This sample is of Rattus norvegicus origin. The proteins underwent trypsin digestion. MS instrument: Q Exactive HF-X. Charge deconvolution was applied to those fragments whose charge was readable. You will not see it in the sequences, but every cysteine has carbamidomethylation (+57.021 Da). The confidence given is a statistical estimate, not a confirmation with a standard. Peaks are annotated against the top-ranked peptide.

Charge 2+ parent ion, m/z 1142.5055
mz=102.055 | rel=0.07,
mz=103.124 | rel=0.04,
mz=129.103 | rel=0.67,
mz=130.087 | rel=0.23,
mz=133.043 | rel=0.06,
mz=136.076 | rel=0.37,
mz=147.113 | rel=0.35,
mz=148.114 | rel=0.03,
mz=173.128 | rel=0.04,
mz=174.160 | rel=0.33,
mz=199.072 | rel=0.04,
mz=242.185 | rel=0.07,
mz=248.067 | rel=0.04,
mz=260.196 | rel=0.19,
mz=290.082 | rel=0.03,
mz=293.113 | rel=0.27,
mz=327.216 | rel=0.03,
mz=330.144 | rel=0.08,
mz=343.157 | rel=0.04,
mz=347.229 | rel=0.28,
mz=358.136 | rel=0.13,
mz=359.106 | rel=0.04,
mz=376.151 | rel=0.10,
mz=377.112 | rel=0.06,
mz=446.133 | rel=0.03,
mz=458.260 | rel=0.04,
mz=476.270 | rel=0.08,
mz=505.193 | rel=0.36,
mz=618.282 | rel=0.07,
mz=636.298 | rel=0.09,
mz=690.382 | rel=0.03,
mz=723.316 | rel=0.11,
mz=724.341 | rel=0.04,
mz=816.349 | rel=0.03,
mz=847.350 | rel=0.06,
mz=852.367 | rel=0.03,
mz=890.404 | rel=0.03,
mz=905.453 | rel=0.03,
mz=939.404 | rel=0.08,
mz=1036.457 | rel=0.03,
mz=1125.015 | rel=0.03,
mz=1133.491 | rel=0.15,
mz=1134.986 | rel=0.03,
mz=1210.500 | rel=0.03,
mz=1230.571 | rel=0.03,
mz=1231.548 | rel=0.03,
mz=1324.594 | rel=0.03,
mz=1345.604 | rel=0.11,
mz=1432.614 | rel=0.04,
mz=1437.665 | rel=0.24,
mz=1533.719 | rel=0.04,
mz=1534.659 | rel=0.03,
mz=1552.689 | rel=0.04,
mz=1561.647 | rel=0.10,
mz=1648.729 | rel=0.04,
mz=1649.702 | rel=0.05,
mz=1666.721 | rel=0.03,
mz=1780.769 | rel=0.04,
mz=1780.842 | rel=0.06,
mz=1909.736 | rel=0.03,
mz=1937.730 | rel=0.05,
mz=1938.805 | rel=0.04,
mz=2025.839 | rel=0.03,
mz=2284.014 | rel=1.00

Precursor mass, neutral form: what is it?
By the relation M = (m/z − 1.00728) × 2, M is 2282.996 Da.

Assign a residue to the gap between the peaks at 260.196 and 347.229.
Peak-to-peak difference 87.033; matches serine (S), residue mass 87.032.

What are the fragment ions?
147.113 is y_1 +K; 260.196 is y_2 +L; 347.229 is y_3 +S; 476.270 is y_4 +E; 636.298 is y_5 +C; 852.367 is y_7 +ES; 939.404 is y_8 +S; 1324.594 is y_11 +NRD; 1437.665 is y_12 +L; 1552.689 is y_13 +D; 1666.721 is y_14 +N; 890.404 is y_15(2+) +L; 1036.457 is y_17(2+) +YE; 376.151 is b_3 +(pyro)-QTY; 505.193 is b_4 +E; 618.282 is b_5 +L; 847.350 is b_7 +ND; 1230.571 is b_10 +LNR; 1345.604 is b_11 +D; 1432.614 is b_12 +S; 1561.647 is b_13 +E; 1648.729 is b_14 +S; 129.103 is y_1-18; 130.087 is y_1-17; 242.185 is y_2-18; 458.260 is y_4-18; 1534.659 is y_13-18; 1649.702 is y_14-17; 358.136 is b_3-18; 816.349 is b_14-17(2+); 1133.491 is precursor-18(2+); 2284.014 is precursor; 248.067 is internal SC; 290.082 is internal CE; 293.113 is internal YE; 377.112 is internal ESC; 102.055 is imm E; 133.043 is imm C(cam); 136.076 is imm Y

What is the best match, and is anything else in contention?
* (pyro)-QTYELNDLNRDSESCESLK (99%)

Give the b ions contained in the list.
b3, b4, b5, b7, b10, b11, b12, b13 and b14.

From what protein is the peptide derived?
Phospholipid phosphatase-related protein type 4 (Plppr4, Q7TMB7), residues 662 to 680.

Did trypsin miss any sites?
Missed cleavage count: 1; located after R10.

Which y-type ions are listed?
y1, y2, y3, y4, y5, y7, y8, y11, y12, y13, y14, y15 and y17.